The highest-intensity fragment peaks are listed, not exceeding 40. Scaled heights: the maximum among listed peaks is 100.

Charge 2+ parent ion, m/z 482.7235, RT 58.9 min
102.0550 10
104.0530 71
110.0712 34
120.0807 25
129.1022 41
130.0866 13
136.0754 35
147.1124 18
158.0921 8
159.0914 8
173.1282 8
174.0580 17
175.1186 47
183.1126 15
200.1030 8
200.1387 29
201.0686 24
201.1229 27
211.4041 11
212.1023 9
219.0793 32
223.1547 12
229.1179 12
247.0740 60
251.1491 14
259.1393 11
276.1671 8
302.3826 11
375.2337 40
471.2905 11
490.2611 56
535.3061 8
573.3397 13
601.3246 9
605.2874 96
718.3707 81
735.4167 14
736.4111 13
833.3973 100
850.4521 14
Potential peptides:
- MDIDDVTR: confident, 99%
Modified residues: none; Elemental formula: C38H65N11O16S; Monoisotopic mass: 963.4331 Da; Precursor error: -0.7 ppm; Explained intensity: 63%; Order not shown by the fragments: none
Assignments: [(833.3973, "y7"), (605.2874, "y5"), (718.3707, "y6"), (104.0530, "Imm-M"), (247.0740, "b2"), (490.2611, "y4"), (175.1186, "y1"), (375.2337, "y3"), (219.0793, "a2"), (201.1229, "int VT"), (183.1126, "int VT-18"), (229.1179, "int DI"), (259.1393, "y2-17"), (276.1671, "y2"), (158.0921, "y1-17"), (173.1282, "int VT-28")]

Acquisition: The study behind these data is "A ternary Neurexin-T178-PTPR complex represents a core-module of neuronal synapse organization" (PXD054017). Species listed for the study: Mus musculus and Rattus norvegicus. Conditions of this sample: material: brain membrane fraction; treatment: none (input membranes); method: Q Exactive HF-X, HCD top25. Protein cleavage by trypsin. Fragmentation used: HCD.